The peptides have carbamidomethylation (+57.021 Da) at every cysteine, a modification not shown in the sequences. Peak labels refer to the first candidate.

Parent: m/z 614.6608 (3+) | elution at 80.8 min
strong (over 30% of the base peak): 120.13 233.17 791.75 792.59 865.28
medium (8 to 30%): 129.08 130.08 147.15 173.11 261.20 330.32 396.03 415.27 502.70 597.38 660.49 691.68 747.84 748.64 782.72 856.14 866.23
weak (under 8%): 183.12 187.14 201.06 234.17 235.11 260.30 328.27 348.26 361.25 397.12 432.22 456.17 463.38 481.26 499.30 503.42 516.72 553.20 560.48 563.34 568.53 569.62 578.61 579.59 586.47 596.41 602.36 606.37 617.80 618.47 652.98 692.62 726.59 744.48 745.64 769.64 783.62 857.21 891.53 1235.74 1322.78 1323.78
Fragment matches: 147.15: y1 +K | 260.30: y2 +L | 361.25: y3 +T | 502.70: y9++ | 560.48: y10++ +D | 617.80: y11++ +D | 691.68: y12++ +F | 747.84: y13++ +L | 865.28: y15++ +FS | 261.20: b2 +IF | 348.26: b3 +S | 129.08: y1-H2O | 856.14: y15-H2O++ | 330.32: b3-H2O | 233.17: a2 | 791.75: y14++ or b14++ | 120.13: immonium F
Top candidate: IFSLFDDDRTGTITLK
Confidence: 0.99
Formula: C83H132N20O27
Calculated mass: 1840.9571 Da
Precursor error: +1.9 ppm
Intensity explained: 54%
Cleavages seen: 10 of 15
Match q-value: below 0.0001
Protein's organism: Toxoplasma gondii
Observed mass: 1840.961 Da
Stretches of unproven order: D8-I13

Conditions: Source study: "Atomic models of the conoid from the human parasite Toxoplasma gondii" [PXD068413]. The sample originates from Toxoplasma gondii. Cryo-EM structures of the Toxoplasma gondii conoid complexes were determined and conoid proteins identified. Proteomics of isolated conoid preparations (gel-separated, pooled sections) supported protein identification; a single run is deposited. Proteolysis: trypsin. The spectra were recorded on Orbitrap Eclipse. Fragment masses are of low resolution, good to about 0.5 m/z.